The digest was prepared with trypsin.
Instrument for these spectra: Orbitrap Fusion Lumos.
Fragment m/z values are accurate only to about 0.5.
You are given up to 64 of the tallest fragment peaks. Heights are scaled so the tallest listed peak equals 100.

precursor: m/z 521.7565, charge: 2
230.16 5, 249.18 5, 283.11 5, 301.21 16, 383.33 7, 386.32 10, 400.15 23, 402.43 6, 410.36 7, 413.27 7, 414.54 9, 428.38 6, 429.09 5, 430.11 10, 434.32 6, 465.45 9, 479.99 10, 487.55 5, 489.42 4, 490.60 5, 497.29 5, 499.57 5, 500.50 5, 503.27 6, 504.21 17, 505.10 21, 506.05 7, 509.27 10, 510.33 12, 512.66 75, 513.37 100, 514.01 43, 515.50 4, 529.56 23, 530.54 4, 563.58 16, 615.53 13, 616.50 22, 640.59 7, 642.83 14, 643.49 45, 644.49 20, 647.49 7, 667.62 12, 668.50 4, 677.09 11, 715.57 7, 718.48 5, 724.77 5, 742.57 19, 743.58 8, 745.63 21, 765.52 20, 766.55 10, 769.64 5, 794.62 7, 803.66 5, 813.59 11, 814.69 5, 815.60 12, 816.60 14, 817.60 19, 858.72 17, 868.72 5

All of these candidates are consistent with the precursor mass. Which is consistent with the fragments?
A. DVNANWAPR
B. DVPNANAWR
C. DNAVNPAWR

C - DNAVNPAWR. Match counts for b and y ions: 6 for A, 3 for B and 9 for C.

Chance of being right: 98%
Identified fragments: 230.16 b2, 301.21 b3, 383.33 b4-NH3, 497.29 b5-NH3, 512.66 p-H2O++, 529.56 y4, 530.54 y4 13C, 643.49 y5, 644.49 y5 13C, 742.57 y6, 743.58 y6 13C, 813.59 y7, 814.69 y7 13C